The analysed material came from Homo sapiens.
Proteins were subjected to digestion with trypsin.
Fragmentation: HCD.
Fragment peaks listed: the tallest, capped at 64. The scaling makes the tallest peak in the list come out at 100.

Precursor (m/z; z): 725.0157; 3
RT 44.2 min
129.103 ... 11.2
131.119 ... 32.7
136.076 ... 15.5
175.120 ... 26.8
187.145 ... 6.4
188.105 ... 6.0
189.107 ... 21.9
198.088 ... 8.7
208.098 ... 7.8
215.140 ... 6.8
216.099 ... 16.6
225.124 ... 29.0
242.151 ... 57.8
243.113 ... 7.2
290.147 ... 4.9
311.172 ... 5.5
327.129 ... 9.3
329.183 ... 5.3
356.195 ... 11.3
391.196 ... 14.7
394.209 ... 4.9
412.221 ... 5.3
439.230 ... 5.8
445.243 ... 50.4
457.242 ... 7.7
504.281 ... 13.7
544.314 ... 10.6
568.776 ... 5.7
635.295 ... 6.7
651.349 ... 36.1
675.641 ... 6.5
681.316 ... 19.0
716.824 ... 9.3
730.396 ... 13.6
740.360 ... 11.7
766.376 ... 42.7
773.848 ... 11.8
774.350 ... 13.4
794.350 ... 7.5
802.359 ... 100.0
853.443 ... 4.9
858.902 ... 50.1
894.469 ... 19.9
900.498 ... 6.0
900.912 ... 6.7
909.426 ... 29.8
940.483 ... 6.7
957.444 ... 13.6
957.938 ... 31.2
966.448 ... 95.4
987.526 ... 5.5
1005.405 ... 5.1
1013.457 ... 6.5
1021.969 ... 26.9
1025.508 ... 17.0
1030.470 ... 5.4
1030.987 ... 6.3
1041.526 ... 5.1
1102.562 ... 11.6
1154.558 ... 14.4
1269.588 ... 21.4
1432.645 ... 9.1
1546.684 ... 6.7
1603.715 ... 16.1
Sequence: IQNTLGNYDEMKDFLTDR
How sure: 99%
Alternatives: n/a
Error: +4.4 ppm | Matched intensity: 75% | Bonds covered: 17 of 17 | Protein: AF4/FMR2 family member 3 (AFF3, P51826) | Measured neutral mass: 2172.025 Da | Stretches of unproven order: none
Matched peaks:
175.12 y1 +R
290.15 y2 +D
391.20 y3 +T
504.28 y4 +L
651.35 y5 +F
766.38 y6 +D
894.47 y7 +K
1025.51 y8 +M
1154.56 y9 +E
1269.59 y10 +D
635.30 y10++
1432.65 y11 +Y
716.82 y11++
1546.68 y12 +N
773.85 y12++
1603.72 y13 +G
802.36 y13++
858.90 y14++ +L
909.43 y15++ +T
966.45 y16++ +N
1030.47 y17++ +Q
242.15 b2 +IQ
356.20 b3 +N
457.24 b4 +T
568.78 y9-H2O++
900.91 y15-NH3++
957.44 y16-H2O++
957.94 y16-NH3++
1021.97 y17-NH3++
225.12 b2-NH3
439.23 b4-H2O
187.15 TL-CO internal
188.11 NT-CO internal
198.09 NT-H2O internal
215.14 TL internal
216.10 NT internal
311.17 NTL-H2O internal
329.18 NTL internal
136.08 immonium Y
774.35 y12++ iso1